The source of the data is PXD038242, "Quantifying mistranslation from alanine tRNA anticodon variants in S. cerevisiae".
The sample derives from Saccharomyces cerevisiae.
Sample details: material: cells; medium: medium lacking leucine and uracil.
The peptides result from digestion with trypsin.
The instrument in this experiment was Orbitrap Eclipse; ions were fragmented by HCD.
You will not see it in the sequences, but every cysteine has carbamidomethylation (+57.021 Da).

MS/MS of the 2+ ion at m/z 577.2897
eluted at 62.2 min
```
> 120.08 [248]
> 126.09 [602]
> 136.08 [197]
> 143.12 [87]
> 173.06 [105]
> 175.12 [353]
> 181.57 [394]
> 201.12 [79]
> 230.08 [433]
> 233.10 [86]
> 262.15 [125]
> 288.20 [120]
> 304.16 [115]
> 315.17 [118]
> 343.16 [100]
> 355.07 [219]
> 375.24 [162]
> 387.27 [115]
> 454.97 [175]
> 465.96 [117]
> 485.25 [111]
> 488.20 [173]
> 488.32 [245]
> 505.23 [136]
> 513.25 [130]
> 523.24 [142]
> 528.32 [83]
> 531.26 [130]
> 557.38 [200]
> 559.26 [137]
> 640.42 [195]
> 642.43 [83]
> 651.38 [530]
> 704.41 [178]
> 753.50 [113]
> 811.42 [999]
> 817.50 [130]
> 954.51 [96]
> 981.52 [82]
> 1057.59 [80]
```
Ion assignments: {"imm. Y": 136.08, "b2+": 173.06, "y1+": 175.12, "int. LS": 201.12, "b3+": 230.08, "y2+": 262.15, "a4+": 315.17, "b4+": 343.16, "y3+": 375.24, "y4+": 488.32, "y5+": 651.38, "y6+": 811.42, "y8+": 981.52}
Peptide: DGGLCYLLSR
Probability correct: 99%
Other possibilities: -
Formula: C49H80N14O16S
Calculated monoisotopic mass: 1152.5597 Da
Precursor mass error: +4.4 ppm
Share of listed intensity explained: 45%
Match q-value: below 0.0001
Neutral mass: 1152.565 Da